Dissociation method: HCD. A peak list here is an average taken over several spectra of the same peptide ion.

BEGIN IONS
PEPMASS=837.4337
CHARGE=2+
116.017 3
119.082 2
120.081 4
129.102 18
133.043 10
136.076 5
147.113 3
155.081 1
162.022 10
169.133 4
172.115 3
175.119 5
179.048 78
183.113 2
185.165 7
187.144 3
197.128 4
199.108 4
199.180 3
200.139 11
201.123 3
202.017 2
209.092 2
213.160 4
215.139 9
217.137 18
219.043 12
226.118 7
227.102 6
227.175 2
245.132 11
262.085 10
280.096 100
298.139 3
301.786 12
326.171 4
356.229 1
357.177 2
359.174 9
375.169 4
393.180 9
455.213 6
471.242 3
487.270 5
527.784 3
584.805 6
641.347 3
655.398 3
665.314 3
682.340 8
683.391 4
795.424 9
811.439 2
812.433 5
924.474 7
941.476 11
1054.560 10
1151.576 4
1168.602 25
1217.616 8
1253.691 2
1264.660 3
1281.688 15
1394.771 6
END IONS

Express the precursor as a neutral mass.
1672.853 Da; that is (m/z − 1.00728) times 2.

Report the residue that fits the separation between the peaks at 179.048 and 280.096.
Measured gap 101.048 versus residue mass 101.048: a match to threonine (T).

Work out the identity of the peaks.
133.04 = imm. C(cam), 169.13 = internal PV-CO, 179.05 = y1, 187.14 = internal IT-CO, 197.13 = internal PV, 199.18 = internal II-CO, 215.14 = internal IT, 217.14 = a2, 227.18 = internal II, 245.13 = b2, 262.09 = y2-H2O, 280.10 = y2, 326.17 = internal PVE, 356.23 = internal LNK, 357.18 = internal ELN, 359.17 = b3, 375.17 = y3-H2O, 393.18 = y3, 455.21 = internal PVEE, 471.24 = b8^2, 487.27 = b4, 527.78 = b9^2, 584.81 = b10^2, 641.35 = b11^2, 655.40 = a6, 682.34 = internal PVEELN, 683.39 = b6, 812.43 = b7, 941.48 = b8, 1054.56 = b9, 1151.58 = b10-NH3, 1168.60 = b10, 1253.69 = a11, 1264.66 = b11-NH3, 1281.69 = b11, 1394.77 = b12

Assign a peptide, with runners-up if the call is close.
MLNKPVEELNIITC[Carbamidomethyl] 99%

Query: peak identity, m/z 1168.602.
The peak at m/z 1168.602 belongs to b10, i.e. the first 10 residues (MLNKPVEELN), charge 1+.